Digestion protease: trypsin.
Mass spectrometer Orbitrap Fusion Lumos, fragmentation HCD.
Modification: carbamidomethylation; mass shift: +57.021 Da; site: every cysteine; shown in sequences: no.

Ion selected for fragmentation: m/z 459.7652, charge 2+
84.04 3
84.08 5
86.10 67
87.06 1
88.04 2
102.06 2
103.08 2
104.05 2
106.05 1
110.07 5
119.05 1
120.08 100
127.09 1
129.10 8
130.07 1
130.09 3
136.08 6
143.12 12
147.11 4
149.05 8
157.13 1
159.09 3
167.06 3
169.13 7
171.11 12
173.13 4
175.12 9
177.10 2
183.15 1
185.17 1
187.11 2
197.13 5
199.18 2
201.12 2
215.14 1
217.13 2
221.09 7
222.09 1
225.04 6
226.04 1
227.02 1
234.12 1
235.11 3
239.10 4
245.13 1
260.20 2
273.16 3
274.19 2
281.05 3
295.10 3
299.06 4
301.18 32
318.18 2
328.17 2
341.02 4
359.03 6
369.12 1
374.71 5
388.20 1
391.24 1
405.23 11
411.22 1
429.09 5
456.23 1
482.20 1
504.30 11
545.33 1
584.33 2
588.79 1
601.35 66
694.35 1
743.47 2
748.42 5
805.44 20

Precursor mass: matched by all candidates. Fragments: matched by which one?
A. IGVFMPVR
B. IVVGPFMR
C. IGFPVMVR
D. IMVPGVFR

C

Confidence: 99%
Fragment matches: immonium L/I (86.10), immonium M (104.05), immonium F (120.08), a2 (143.12), int PV-CO (169.13), b2 (171.11), y1 (175.12), int PV (197.13), int FP-CO (217.13), int FP (245.13), y2 (274.19), y5^2 (301.18), b3 (318.18), int PVM (328.17), y6^2 (374.71), y3-NH3 (388.20), y3 (405.23), y4 (504.30), y5-NH3 (584.33), y5 (601.35), y6 (748.42), y7 (805.44)